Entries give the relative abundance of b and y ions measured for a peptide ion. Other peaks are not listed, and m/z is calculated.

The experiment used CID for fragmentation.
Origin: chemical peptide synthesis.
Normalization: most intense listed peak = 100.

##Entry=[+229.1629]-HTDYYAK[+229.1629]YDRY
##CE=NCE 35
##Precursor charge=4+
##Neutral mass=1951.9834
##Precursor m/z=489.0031
• (182.081) 1 "y1"
• (184.118) 3 "b1^2"
• (234.642) 4 "b2^2"
• (292.156) 46 "b3^2"
• (308.640) 1 "y4^2"
• (338.182) 15 "y2"
• (367.229) 17 "b1"
• (373.687) 20 "b4^2"
• (403.215) 7 "y7^3"
• (446.580) 16 "b7^3"
• (453.209) 5 "y3"
• (455.219) 11 "b5^2"
• (457.570) 6 "y8^3"
• (468.277) 4 "b2"
• (522.787) 88 "y6^2"
• (529.594) 4 "y10^3"
• (539.277) 4 "b9^3"
• (583.304) 18 "b3"
• (591.310) 7 "b10^3"
• (604.319) 91 "y7^2"
• (616.273) 12 "y4"
• (669.366) 1 "b7^2"
• (685.851) 100 "y8^2"
• (743.364) 15 "y9^2"
• (746.367) 13 "b4"
• (793.888) 3 "y10^2"

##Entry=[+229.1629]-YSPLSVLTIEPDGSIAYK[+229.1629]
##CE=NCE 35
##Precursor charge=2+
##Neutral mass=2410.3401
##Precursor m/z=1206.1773
• (376.276) 7 "y1"
• (393.234) 6 "b1"
• (480.266) 14 "b2"
• (539.339) 14 "y2"
• (610.376) 17 "y3"
• (690.402) 12 "b4"
• (723.460) 5 "y4"
• (777.434) 25 "b5"
• (810.492) 3 "y5"
• (867.514) 84 "y6"
• (876.503) 33 "b6"
• (966.548) 1 "y16^2"
• (982.541) 12 "y7"
• (989.587) 45 "b7"
• (1079.593) 100 "y8"
• (1090.635) 34 "b8"
• (1203.719) 2 "b9"
• (1208.636) 19 "y9"
• (1321.720) 21 "y10"
• (1332.761) 71 "b10"
• (1422.768) 32 "y11"
• (1429.814) 1 "b11"
• (1535.852) 27 "y12"
• (1544.841) 29 "b12"
• (1634.920) 6 "y13"
• (1688.894) 2 "b14"
• (1721.952) 7 "y14"
• (1801.979) 3 "b15"
• (1873.016) 3 "b16"
• (1932.089) 9 "y16"

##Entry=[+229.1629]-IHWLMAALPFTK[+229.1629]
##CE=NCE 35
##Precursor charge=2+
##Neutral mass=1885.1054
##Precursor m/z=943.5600
• (343.254) 8 "b1"
• (376.276) 6 "y1"
• (477.323) 7 "y2"
• (480.313) 18 "b2"
• (491.281) 1 "b6^2"
• (610.867) 3 "y9^2"
• (624.392) 3 "y3"
• (666.393) 21 "b3"
• (703.907) 3 "y10^2"
• (721.445) 100 "y4"
• (772.436) 6 "y11^2"
• (779.477) 26 "b4"
• (834.529) 27 "y5"
• (905.566) 23 "y6"
• (910.517) 26 "b5"
• (976.603) 20 "y7"
• (981.554) 25 "b6"
• (1052.591) 42 "b7"
• (1107.643) 27 "y8"
• (1165.675) 45 "b8"
• (1220.727) 24 "y9"
• (1406.807) 13 "y10"
• (1409.797) 2 "b10"
• (1543.866) 10 "y11"

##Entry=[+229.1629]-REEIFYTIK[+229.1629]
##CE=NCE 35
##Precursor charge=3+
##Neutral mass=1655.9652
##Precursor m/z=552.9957
• (193.639) 3 "b1^2"
• (245.184) 3 "y2^2"
• (258.161) 8 "b2^2"
• (295.707) 2 "y3^2"
• (322.682) 58 "b3^2"
• (376.276) 100 "y1"
• (377.239) 16 "y4^2"
• (379.224) 23 "b4^2"
• (386.271) 2 "b1"
• (452.758) 83 "b5^2"
• (489.360) 87 "y2"
• (515.314) 2 "b2"
• (534.290) 65 "b6^2"
• (571.837) 7 "y7^2"
• (584.814) 78 "b7^2"
• (590.407) 89 "y3"
• (641.356) 29 "b8^2"
• (644.357) 6 "b3"
• (753.471) 51 "y4"
• (757.441) 11 "b4"
• (900.539) 10 "y5"
• (904.509) 17 "b5"
• (1013.623) 7 "y6"
• (1067.572) 9 "b6"
• (1142.666) 2 "y7"
• (1168.620) 7 "b7"

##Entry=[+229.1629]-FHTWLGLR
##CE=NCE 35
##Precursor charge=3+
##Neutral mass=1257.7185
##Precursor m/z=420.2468
• (175.119) 5 "y1"
• (229.658) 1 "y4^2"
• (257.652) 16 "b2^2"
• (288.203) 18 "y2"
• (308.176) 37 "b3^2"
• (322.698) 4 "y5^2"
• (345.224) 50 "y3"
• (373.221) 29 "y6^2"
• (377.239) 7 "b1"
• (401.216) 43 "b4^2"
• (441.751) 1 "y7^2"
• (457.758) 7 "b5^2"
• (458.309) 100 "y4"
• (486.269) 9 "b6^2"
• (514.298) 57 "b2"
• (542.811) 3 "b7^2"
• (615.345) 14 "b3"
• (644.388) 32 "y5"
• (745.436) 6 "y6"

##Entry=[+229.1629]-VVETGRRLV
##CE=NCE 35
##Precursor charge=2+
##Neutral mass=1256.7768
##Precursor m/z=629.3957
• (231.170) 3 "y2"
• (329.239) 25 "b1"
• (351.224) 3 "y6^2"
• (387.271) 18 "y3"
• (428.307) 19 "b2"
• (436.264) 10 "b6^2"
• (465.280) 3 "y8^2"
• (514.314) 58 "b7^2"
• (543.373) 10 "y4"
• (557.350) 100 "b3"
• (570.856) 90 "b8^2"
• (600.394) 42 "y5"
• (658.397) 9 "b4"
• (701.442) 52 "y6"
• (715.419) 6 "b5"
• (830.484) 10 "y7"
• (871.520) 19 "b6"
• (929.553) 13 "y8"

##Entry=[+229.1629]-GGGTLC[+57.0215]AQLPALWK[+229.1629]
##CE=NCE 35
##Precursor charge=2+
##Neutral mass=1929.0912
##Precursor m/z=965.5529
• (344.213) 1 "b2"
• (376.276) 16 "y1"
• (401.235) 3 "b3"
• (502.282) 10 "b4"
• (562.355) 28 "y2"
• (615.366) 12 "b5"
• (746.476) 5 "y4"
• (775.397) 1 "b6"
• (843.529) 100 "y5"
• (846.434) 14 "b7"
• (956.613) 16 "y6"
• (974.493) 46 "b8"
• (1084.672) 9 "y7"
• (1087.577) 67 "b9"
• (1155.709) 13 "y8"
• (1184.630) 1 "b10"
• (1255.667) 11 "b11"
• (1315.739) 12 "y9"
• (1368.751) 18 "b12"
• (1428.823) 5 "y10"
• (1529.871) 1 "y11"
• (1554.830) 10 "b13"
• (1586.893) 2 "y12"
• (1643.914) 2 "y13"

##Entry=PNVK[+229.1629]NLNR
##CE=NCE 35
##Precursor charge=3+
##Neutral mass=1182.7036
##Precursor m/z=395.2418
• (175.119) 4 "y1"
• (212.103) 33 "b2"
• (289.162) 33 "y2"
• (311.171) 12 "b3"
• (334.718) 37 "b4^2"
• (402.246) 11 "y3"
• (437.277) 64 "y5^2"
• (448.282) 7 "b6^2"
• (486.811) 71 "y6^2"
• (505.303) 3 "b7^2"
• (516.289) 36 "y4"
• (543.833) 100 "y7^2"

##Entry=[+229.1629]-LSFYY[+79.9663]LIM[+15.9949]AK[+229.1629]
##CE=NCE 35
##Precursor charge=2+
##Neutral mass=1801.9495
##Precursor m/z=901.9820
• (343.254) 25 "b1"
• (376.276) 100 "y1"
• (430.286) 34 "b2"
• (447.313) 30 "y2"
• (532.277) 2 "y6^2"
• (577.355) 23 "b3"
• (594.348) 22 "y3"
• (613.808) 12 "y7^2"
• (687.343) 8 "y8^2"
• (707.432) 18 "y4"
• (730.859) 21 "y9^2"
• (740.418) 27 "b4"
• (820.516) 96 "y5"
• (983.448) 29 "b5"
• (1063.546) 24 "y6"
• (1096.532) 22 "b6"
• (1209.616) 50 "b7"
• (1226.609) 20 "y7"
• (1356.651) 14 "b8"
• (1373.678) 24 "y8"
• (1427.688) 22 "b9"
• (1460.710) 28 "y9"

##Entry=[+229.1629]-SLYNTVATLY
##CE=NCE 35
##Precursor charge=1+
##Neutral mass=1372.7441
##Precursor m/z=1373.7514
• (430.286) 7 "b2"
• (566.318) 4 "y5"
• (593.350) 21 "b3"
• (707.393) 32 "b4"
• (781.409) 18 "y7"
• (808.440) 61 "b5"
• (907.509) 100 "b6"
• (978.546) 96 "b7"
• (1079.593) 93 "b8"
• (1192.677) 36 "b9"

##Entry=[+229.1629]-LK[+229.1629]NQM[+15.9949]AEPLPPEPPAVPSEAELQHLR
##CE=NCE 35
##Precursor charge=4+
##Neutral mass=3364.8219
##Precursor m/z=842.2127
• (265.821) 4 "y6^3"
• (425.262) 3 "y3"
• (471.810) 1 "b4^2"
• (541.783) 1 "y9^2"
• (545.328) 2 "b5^2"
• (553.320) 4 "y4"
• (580.847) 2 "b6^2"
• (590.309) 32 "y10^2"
• (590.644) 15 "y16^3"
• (622.995) 9 "y17^3"
• (639.844) 6 "y11^2"
• (645.368) 17 "b7^2"
• (660.690) 2 "y18^3"
• (666.405) 4 "y5"
• (693.894) 4 "b8^2"
• (723.889) 3 "y13^2"
• (736.055) 5 "y20^3"
• (750.436) 73 "b9^2"
• (772.415) 65 "y14^2"
• (795.447) 4 "y6"
• (798.963) 7 "b10^2"
• (808.746) 1 "y22^3"
• (814.555) 4 "b3"
• (866.484) 7 "y7"
• (885.463) 2 "y16^2"
• (912.010) 100 "b12^2"
• (933.989) 17 "y17^2"
• (960.537) 2 "b13^2"
• (995.527) 3 "y8"
• (1009.063) 1 "b14^2"
• (1026.883) 3 "b24^3"
• (1039.057) 14 "y19^2"
• (1044.582) 12 "b15^2"
• (1064.577) 7 "b25^3"
• (1082.559) 3 "y9"
• (1094.116) 21 "b16^2"
• (1139.097) 1 "y21^2"
• (1179.612) 65 "y10"
• (1278.680) 2 "y11"
• (1289.729) 5 "b7"
• (1349.717) 1 "y12"
• (1350.720) 1 "b21^2"
• (1446.770) 4 "y13"
• (1499.866) 17 "b9"
• (1543.823) 3 "y14"
• (1823.014) 2 "b12"

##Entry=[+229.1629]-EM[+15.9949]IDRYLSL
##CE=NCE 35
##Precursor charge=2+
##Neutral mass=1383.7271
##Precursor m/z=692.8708
• (583.807) 25 "b7^2"
• (627.323) 50 "b8^2"
• (651.382) 100 "y5"
• (734.359) 50 "b4"